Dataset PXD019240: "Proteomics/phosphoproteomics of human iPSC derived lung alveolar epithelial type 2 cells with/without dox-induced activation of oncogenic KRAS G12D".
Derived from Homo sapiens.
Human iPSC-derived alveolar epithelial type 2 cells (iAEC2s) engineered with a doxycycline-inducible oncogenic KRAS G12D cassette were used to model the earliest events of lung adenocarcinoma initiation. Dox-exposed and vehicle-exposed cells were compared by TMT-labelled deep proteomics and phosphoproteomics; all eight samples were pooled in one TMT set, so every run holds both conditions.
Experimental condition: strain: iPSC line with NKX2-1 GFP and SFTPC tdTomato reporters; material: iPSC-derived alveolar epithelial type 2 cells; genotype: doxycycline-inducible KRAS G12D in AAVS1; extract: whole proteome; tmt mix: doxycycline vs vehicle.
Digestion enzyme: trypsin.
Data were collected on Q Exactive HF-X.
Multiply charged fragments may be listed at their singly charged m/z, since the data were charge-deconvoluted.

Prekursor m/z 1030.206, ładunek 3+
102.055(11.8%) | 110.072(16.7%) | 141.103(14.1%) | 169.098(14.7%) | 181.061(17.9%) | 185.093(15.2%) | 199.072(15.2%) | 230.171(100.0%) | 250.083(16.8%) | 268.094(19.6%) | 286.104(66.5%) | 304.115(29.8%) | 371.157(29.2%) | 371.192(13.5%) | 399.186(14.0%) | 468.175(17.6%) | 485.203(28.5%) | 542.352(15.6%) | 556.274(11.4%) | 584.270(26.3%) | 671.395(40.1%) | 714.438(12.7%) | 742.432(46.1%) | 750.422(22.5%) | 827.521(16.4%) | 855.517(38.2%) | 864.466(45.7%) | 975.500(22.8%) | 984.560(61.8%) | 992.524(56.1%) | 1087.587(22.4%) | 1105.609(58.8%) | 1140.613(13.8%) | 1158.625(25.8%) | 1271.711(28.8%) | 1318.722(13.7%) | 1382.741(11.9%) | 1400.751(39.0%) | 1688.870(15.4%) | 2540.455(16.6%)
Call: ESSLPSK[+229.1629]EALEPSGENVIQNK[+229.1629]ESTG
Conf.: 0.90
Mods: a TMT 6/10/11-plex tag on K7 and a TMT 6/10/11-plex tag on K21
Chemical formula: C125[13C]8H220N32[15N]2O49
Explained intensity: 77%
Cleavages seen: 10 of 24
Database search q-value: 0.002
Protein's organism: Homo sapiens
Precursor neutral mass: 3087.596 Da
Marked peaks: 750.422: y5, 864.466: y6 +N, 992.524: y7 +Q, 1105.609: y8 +I, 1318.722: y10 +NV, 1688.870: y14, 304.115: b3 +ESS, 1087.587: b8, 1158.625: b9 +A, 1271.711: b10 +L, 1400.751: b11 +E, 975.500: y7-NH3, 199.072: b2-H2O, 286.104: b3-H2O, 399.186: b4-H2O, 1140.613: b9-H2O, 1382.741: b11-H2O, 102.055: a1, 185.093: int. PS, 371.157: int. EPSG, 485.203: int. PSGEN, 542.352: int. PSK[+229.1629], 584.270: int. PSGENV, 671.395: int. PSK[+229.1629]E, 742.432: int. PSK[+229.1629]EA, 855.517: int. PSK[+229.1629]EAL, 230.171: cleaved tag